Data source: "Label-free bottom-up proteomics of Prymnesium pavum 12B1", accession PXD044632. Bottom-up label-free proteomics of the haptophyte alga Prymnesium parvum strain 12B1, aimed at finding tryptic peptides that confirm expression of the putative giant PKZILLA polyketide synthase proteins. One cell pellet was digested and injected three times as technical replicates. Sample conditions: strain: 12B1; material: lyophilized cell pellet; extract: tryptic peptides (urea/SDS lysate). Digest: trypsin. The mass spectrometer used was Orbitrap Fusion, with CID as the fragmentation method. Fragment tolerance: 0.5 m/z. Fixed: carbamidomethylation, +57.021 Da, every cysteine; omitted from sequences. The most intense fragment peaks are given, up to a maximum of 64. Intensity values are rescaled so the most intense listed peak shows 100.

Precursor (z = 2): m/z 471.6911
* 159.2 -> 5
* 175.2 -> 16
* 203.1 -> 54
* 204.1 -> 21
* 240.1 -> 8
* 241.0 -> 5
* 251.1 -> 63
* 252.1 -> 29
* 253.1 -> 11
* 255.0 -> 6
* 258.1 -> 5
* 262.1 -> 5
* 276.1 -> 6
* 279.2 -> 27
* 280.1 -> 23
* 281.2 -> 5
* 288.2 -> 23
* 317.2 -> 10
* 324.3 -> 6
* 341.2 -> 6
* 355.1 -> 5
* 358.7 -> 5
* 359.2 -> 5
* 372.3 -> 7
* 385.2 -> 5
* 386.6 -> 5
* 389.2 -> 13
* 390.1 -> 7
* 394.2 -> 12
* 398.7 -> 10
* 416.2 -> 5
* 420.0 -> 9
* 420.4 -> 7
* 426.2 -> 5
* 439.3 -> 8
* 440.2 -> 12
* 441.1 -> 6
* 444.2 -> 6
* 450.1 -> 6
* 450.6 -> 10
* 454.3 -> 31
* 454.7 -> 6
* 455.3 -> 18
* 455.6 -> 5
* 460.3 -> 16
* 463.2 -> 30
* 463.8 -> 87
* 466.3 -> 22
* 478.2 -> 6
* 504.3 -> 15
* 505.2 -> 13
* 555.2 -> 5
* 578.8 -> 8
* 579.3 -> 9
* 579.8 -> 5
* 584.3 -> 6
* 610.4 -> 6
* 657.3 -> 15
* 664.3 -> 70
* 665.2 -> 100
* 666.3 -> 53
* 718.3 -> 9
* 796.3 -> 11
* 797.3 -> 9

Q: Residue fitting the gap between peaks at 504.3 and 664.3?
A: gap=160.0; residue=cysteine (C) with carbamidomethylation; residue mass=160.0

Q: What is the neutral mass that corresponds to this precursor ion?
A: 941.368 Da = 2 × (m/z − 1.00728).

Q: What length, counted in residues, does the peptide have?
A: 8 amino acid residues.

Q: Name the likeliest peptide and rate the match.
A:
#1 FMCDQGGK (confidence 99%)

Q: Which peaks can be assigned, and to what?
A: 204.1 = y2 +GK, 389.2 = y4 +QG, 504.3 = y5 +D, 664.3 = y6 +C, 279.2 = b2 +FM, 796.3 = b7, 372.3 = y4-NH3, 665.2 = b5-NH3, 251.1 = a2, 666.3 = b5-NH3 iso1